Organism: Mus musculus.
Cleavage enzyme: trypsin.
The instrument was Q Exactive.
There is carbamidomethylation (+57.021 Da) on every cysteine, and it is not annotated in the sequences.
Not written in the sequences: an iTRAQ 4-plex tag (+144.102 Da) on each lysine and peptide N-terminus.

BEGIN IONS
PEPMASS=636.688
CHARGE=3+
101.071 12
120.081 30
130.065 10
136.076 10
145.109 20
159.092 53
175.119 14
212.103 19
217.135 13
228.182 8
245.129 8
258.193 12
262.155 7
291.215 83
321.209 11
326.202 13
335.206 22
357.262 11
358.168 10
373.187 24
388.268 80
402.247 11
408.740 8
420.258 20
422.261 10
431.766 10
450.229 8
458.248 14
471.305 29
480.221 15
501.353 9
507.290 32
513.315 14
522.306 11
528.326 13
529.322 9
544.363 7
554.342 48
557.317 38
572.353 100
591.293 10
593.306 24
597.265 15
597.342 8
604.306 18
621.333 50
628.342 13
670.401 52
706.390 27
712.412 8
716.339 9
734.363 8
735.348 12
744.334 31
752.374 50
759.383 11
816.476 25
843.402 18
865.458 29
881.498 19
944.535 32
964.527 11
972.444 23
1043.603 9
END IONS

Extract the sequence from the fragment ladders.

Converting the precursor at m/z 636.688 (3+) to neutral mass gives 1907.042 Da.

y series, read from the C-terminus, starting from water plus a proton (19.018):
y1 291.215: +272.197 = K(+144.10)
y2 420.258: +129.043 = E
y3 507.290: +87.032 = S
y4 621.333: +114.043 = N
y5 752.374: +131.041 = M
y6 865.458: +113.084 = L/I
y7 964.527: +99.069 = V
Subtracting the last y ion from MH+: 943.52 = a gap of unknown composition

Take a proton (1.007) as the start and read the b series from the N-terminus:
b1 258.193: +257.186 = L/I with the terminal +144.10
b2 357.262: +99.069 = V
b3 471.305: +114.043 = N
b4 572.353: +101.048 = T
b6 816.476: +244.123 = perhaps F + P, or L/I + M (order unknown)
b7 944.535: +128.059 = Q
b8 1043.603: +99.068 = V

Combined: LVNT{244.123}QVLMNSEK. These steps give only the mass of each gap. L = Leu or Ile.

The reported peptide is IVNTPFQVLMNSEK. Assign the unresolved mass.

244.123: PF, 244.121 by calculation
Peptide mass: 1907.043 Da (calculated).

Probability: 0.99
Annotation:
imm(Q): 101.071
imm(F): 120.081
cleaved tag: 145.109
internal-PF-CO: 217.135
internal-PF: 245.129
b1: 258.193
y1: 291.215
b2: 357.262
internal-PFQ: 373.187
y2-H2O: 402.247
y2: 420.258
b3: 471.305
y3: 507.290
b4-H2O: 554.342
b4: 572.353
y4-NH3: 604.306
y4: 621.333
y5-H2O: 734.363
y5-NH3: 735.348
y5: 752.374
b6: 816.476
y6: 865.458
b7: 944.535
y7: 964.527
b8: 1043.603